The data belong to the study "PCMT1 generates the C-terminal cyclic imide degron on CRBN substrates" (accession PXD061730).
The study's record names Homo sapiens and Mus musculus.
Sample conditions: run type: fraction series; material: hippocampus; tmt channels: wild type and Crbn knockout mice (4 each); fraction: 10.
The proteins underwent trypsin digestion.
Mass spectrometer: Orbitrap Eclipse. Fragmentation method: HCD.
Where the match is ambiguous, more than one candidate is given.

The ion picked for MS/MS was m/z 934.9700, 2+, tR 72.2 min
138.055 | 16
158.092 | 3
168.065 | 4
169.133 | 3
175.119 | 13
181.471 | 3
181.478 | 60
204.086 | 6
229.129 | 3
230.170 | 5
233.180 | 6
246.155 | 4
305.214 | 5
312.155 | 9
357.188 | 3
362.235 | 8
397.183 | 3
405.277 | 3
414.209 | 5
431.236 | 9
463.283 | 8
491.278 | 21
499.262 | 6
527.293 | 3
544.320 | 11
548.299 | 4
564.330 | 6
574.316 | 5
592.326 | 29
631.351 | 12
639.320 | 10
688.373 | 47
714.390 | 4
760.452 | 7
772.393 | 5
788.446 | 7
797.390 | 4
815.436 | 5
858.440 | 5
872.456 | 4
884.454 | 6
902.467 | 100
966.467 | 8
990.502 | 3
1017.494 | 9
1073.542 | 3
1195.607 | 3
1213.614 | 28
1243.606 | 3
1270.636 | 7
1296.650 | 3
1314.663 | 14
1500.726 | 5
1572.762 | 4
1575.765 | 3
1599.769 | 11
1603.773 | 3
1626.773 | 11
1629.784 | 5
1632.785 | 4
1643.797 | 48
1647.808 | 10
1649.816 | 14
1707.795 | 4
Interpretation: (+304.21)-GETPVN(+0.98)STM(+15.99)SIGQAR
Est. probability: 98%
Calculated mass: 1867.9270 Da | Matched intensity: 50% | Protein's organism: Homo sapiens
Explained peaks:
ion	m/z
y9-CH4SO	902.47
b3	592.33
y12-CH4SO	1213.61
b2	491.28
y13-CH4SO	1314.66
y1	175.12
y6	631.35
y5	544.32
y10-CH4SO	1017.49
PVN(+0.98) internal	312.16
y4	431.24
b1	362.24
a2	463.28
y9	966.47
b5	788.45
a5	760.45
a3	564.33
y4-NH3	414.21
y8-CH4SO	815.44
b3-H2O	574.32
intact tag	305.21
y7-CH4SO	714.39
y2	246.16
y1-NH3	158.09
b8-H2O	1073.54
y2-NH3	229.13
b7	990.50
y3-NH3	357.19
y5-NH3	527.29